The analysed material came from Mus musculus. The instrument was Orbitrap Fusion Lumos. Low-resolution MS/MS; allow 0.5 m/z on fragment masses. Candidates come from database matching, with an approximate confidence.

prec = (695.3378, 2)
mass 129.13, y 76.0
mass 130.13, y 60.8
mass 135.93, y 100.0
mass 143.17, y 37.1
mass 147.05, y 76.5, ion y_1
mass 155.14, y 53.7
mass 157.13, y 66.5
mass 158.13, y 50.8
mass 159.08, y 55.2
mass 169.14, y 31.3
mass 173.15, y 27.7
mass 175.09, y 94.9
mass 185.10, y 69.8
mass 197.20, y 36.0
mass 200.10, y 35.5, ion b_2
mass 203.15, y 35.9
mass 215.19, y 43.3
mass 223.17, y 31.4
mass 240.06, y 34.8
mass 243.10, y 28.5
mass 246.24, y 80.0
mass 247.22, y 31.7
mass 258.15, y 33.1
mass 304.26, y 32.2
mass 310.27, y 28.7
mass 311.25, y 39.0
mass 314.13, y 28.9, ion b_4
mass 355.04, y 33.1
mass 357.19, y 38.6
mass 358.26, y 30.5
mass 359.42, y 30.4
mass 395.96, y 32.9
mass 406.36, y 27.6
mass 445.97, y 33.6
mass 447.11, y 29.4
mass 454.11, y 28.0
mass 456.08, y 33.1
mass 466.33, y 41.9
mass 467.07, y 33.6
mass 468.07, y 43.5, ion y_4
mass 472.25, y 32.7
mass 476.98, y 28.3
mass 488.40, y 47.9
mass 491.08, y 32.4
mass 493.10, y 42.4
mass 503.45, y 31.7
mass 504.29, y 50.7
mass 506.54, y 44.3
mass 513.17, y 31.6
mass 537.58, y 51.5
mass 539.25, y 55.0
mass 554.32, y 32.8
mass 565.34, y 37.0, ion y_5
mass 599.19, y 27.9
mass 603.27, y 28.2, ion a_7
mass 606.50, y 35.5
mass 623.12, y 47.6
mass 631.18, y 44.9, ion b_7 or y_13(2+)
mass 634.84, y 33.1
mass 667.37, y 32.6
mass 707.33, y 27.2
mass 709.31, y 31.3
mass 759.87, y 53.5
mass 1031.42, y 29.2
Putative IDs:
1. QAGGFLGPPPPS(ph)GK: 65%
Observed mass: 1388.661 Da